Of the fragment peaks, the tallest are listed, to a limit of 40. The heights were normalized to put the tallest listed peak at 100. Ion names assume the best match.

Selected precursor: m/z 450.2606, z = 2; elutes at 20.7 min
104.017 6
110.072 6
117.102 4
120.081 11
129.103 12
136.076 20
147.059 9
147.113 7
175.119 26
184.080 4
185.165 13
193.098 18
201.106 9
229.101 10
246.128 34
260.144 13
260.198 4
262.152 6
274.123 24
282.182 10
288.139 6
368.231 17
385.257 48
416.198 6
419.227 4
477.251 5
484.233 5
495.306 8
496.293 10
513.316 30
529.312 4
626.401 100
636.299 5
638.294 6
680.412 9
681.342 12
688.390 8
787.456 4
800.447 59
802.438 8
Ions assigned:
y1: 175.119
a2: 246.128
int C(+71.04)L-28: 260.144
b2: 274.123
int C(+71.04)L: 288.139
y3-17: 368.231
y3: 385.257
int C(+71.04)LQ: 416.198
y4-18: 495.306
y4-17: 496.293
y4: 513.316
y5: 626.401
y6: 800.447
Putative IDs:
1. VC(+71.04)LQPIR (high)
PTMs: propionamide on C2
Calculated monoisotopic mass: 898.5059 Da
Mass error: +0.9 ppm
Explained intensity: 64%
Observed mass: 898.507 Da
Residues whose order the peaks leave open: P5-I6

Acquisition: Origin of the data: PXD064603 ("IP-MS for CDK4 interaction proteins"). The specimen is from Homo sapiens. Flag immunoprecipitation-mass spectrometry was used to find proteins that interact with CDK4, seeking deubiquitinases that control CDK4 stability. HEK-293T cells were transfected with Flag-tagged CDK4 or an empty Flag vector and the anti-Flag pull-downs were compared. Sample details: strain: HEK-293T; material: cells; genotype: Flag-CDK4 overexpression; treatment: anti-Flag immunoprecipitation; time: 48 h after transfection; extract: Flag M2-agarose pull-down, SDS-PAGE. The protease here was trypsin. Instrument: Orbitrap Fusion Lumos (fragmentation by HCD).